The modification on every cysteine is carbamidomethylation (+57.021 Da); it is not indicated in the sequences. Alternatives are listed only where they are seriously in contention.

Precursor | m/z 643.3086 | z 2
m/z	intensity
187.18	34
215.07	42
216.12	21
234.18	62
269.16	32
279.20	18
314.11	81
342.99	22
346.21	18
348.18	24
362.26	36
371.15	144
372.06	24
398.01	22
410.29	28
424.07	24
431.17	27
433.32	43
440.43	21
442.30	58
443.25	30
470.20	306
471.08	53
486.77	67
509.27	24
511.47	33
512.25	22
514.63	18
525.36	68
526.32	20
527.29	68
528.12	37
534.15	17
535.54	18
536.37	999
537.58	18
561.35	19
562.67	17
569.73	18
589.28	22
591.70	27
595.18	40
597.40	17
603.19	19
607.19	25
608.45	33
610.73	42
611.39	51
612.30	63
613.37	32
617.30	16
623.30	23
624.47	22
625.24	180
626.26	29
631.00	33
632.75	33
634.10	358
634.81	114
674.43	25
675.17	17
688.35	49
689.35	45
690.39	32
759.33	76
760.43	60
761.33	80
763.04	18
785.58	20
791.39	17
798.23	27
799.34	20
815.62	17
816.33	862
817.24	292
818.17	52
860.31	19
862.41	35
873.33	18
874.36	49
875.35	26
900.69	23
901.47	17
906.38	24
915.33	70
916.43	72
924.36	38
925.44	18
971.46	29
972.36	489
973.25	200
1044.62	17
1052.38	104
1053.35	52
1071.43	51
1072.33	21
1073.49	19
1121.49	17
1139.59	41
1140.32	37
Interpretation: DVVGVGM(ox)SYQSK (confidence 0.99)
Mods: oxidation on M7; Calculated mass: 1284.6020 Da; Share of listed intensity explained: 71%; Backbone bonds with an ion: 10 of 11; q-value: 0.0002; Protein match: ribose-5-phosphate isomerase (KP509_19G031100, A0A8T2SIX5); Neutral mass: 1284.603 Da; Order not shown by the fragments: D1-V2
Annotated peaks:
234.18: y2
362.26: y3
525.36: y4
612.30: y5
759.33: y6
816.33: y7
915.33: y8
972.36: y9
1071.43: y10
536.37: y10++
215.07: b2
314.11: b3
371.15: b4
470.20: b5
527.29: b6
674.43: b7
761.33: b8
924.36: b9
1052.38: b10
1139.59: b11
798.23: y7-H2O
509.27: b6-H2O
906.38: b9-H2O
187.18: a2
442.30: a5
634.10: p-H2O++
372.06: b4 iso1
471.08: b5 iso1
526.32: y4 iso1
613.37: y5 iso1
817.24: y7 iso1
925.44: b9 iso1
973.25: y9 iso1
1053.35: b10 iso1
1072.33: y10 iso1

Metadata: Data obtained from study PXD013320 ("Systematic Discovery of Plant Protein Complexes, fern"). Organism(s): Ceratopteris richardii. Sample conditions: run type: fraction series; material: frond extract; extract: native extract, size exclusion chromatography. The enzyme used for digestion was trypsin. Measured on Orbitrap Fusion. Fragment m/z values are accurate only to about 0.5.